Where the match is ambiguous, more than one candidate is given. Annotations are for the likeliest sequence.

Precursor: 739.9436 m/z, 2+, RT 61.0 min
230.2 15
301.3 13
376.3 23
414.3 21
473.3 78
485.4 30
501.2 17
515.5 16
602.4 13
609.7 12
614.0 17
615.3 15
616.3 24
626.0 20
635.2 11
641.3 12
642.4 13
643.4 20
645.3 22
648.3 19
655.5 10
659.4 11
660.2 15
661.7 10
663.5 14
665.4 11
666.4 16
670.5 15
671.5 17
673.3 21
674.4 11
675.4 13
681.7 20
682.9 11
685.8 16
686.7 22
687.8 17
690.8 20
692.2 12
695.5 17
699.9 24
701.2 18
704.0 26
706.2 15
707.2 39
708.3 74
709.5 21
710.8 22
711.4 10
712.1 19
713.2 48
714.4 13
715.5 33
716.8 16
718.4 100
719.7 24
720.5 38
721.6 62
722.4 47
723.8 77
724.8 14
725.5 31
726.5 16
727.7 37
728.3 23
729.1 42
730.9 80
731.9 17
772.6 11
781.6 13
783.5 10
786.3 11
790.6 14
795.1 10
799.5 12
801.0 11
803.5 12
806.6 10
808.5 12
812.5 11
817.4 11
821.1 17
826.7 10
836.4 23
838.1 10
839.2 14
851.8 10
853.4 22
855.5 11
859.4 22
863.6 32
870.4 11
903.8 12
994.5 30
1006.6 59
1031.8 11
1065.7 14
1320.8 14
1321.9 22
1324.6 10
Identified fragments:
mz,ion
376.3,y1 +K[+229.1629]
473.3,y2 +P
643.4,y3 +K[+42.0106]
806.6,y4 +Y
863.6,y5 +G
994.5,y6 +M
1065.7,y7 +A
301.3,b1 +[+229.1629]-A
414.3,b2 +L
485.4,b3 +A
616.3,b4 +M
673.3,b5 +G
836.4,b6 +Y
1006.6,b7 +K[+42.0106]
730.9,prec-H2O++
674.4,b5 M+1
Proposed sequence: [+229.1629]-ALAMGYK[+42.0106]PK[+229.1629]
Match probability: 99%
Formula: C63[13C]8H117N13[15N]2O16S
Error: -0.4 ppm
Bonds covered: 8 of 8
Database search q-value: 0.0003
From protein: Trifunctional enzyme subunit beta, mitochondrial (HADHB, P55084)
Neutral mass: 1477.873 Da

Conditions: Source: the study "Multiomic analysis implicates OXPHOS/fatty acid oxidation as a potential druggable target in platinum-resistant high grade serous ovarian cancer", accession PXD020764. Sample from Homo sapiens. Conditions of this sample: material: cells; health: high grade serous ovarian cancer; extract: acetyl-lysine peptide enrichment (acetylome); multiplexed conditions: cell line pairs (platinum-sensitive and resistant), carboplatin 8 h, 24 h or vehicle, plus bridge channel. Digestion enzyme: trypsin. MS/MS on Orbitrap Fusion, fragmentation by CID. The fragment scans are low resolution (about ±0.5 m/z).